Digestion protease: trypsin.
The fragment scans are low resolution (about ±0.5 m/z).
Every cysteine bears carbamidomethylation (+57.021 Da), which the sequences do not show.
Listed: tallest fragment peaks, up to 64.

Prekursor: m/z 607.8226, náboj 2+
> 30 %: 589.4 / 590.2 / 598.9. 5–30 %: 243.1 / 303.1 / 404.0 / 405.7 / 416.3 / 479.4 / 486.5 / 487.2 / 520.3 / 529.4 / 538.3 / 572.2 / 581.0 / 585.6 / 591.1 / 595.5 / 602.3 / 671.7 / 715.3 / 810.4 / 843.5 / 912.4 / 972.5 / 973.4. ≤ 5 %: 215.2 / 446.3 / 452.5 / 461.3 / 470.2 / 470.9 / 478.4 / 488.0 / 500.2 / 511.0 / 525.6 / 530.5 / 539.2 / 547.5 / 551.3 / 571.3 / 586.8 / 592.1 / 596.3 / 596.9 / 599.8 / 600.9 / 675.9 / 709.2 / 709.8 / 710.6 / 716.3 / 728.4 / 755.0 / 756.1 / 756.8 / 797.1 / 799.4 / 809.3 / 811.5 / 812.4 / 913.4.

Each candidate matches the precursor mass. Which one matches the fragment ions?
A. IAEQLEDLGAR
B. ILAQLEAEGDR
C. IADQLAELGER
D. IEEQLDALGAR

D, IEEQLDALGAR. b and y ions that find a matching peak: 5 for A, 4 for B, 1 for C and 14 for D.

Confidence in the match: 0.99
Annotation: 215.2 is a2, 243.1 is b2, 303.1 is y3, 416.3 is y4, 487.2 is y5, 488.0 is y5 isotope, 500.2 is b4, 598.9 is p-H2O 2+, 602.3 is y6, 715.3 is y7, 716.3 is y7 isotope, 728.4 is b6, 799.4 is b7, 912.4 is b8, 913.4 is b8 isotope, 972.5 is y9, 973.4 is y9 isotope